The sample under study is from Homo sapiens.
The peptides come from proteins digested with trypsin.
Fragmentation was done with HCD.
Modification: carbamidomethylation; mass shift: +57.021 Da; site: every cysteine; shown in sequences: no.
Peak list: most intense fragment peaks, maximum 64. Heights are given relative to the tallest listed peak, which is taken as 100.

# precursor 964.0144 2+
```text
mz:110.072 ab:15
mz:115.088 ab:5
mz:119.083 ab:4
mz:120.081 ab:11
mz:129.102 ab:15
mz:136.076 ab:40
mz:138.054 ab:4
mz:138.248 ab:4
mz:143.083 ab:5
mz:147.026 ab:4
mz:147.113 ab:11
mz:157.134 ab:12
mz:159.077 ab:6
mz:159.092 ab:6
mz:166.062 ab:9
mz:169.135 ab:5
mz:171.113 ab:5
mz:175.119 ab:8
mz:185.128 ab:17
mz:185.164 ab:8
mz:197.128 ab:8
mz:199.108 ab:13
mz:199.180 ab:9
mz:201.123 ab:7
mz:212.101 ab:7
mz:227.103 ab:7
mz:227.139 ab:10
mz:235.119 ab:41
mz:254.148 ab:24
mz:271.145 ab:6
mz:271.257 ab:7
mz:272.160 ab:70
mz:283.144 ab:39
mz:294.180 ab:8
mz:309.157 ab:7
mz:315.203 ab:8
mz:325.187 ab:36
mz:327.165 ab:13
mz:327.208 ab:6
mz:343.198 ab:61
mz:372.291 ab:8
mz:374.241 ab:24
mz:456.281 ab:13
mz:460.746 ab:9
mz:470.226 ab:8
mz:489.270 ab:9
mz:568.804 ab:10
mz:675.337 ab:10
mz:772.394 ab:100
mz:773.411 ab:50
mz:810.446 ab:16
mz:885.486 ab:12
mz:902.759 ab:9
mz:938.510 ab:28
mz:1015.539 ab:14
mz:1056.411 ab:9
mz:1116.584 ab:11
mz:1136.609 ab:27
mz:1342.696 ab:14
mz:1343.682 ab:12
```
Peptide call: SAIAIQ[+0.9840]GGLTELPWDGGLK
Confidence: 90%
Also possible: SAIAIQGGLTELPWDGGLK as its M+1 isotope - 10%
Modified residues: deamidation on Q6; Calculated monoisotopic mass: 1926.0098 Da; Precursor mass error: +2.3 ppm; Intensity explained: 47%; Cleavages seen: 11 of 18; Protein match: Glycerol-3-phosphate acyltransferase 3 (GPAT3, Q53EU6); Position in protein: 389-407; Protein's organism: Homo sapiens; Residues whose order the peaks leave open: S1-A2, G7-E11, G16-L18
What each peak is (top candidate): 129.102 -> y1-H2O; 147.113 -> y1; 157.134 -> internal AI-CO; 159.077 -> b2; 159.092 -> immonium W; 171.113 -> internal GL; 185.128 -> internal AI; 254.148 -> b3-H2O; 272.160 -> b3; 315.203 -> a4; 325.187 -> b4-H2O; 343.198 -> b4; 374.241 -> y4; 456.281 -> b5; 489.270 -> y5; 675.337 -> y6; 772.394 -> y7; 885.486 -> y8; 1342.696 -> y13